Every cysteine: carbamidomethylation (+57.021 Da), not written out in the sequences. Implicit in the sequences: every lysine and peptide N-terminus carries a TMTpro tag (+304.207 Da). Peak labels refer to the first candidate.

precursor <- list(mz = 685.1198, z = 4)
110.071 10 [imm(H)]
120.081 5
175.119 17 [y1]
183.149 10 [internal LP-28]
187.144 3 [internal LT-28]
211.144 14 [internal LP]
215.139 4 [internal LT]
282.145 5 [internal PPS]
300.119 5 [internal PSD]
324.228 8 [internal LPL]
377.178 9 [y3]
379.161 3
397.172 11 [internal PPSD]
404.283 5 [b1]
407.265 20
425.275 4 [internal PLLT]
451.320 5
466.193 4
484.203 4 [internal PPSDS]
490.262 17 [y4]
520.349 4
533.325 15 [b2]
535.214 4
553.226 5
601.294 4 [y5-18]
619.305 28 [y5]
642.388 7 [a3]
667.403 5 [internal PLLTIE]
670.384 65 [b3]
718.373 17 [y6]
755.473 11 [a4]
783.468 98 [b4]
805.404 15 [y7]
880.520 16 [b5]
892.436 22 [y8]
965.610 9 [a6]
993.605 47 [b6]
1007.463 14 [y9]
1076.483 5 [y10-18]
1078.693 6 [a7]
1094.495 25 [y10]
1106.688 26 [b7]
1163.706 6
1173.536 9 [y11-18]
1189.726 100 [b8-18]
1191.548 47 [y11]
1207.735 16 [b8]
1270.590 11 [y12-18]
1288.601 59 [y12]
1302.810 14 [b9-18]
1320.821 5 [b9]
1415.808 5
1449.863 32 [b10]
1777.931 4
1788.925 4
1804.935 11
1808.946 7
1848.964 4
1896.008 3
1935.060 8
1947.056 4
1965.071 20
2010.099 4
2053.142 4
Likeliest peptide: VEHLPLLTIEPPSDSSVELSDR
Probability: 99%
Modifications: only the fixed ones
Formula: C114[13C]7H198N28[15N]2O41
Error: -0.2 ppm
Explained intensity: 86%
Backbone bonds with an ion: 20 of 21
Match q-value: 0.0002
Neutral mass: 2736.450 Da

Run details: Sampled organism(s): Rattus norvegicus. The protease used was trypsin. Instrument used: Q Exactive HF.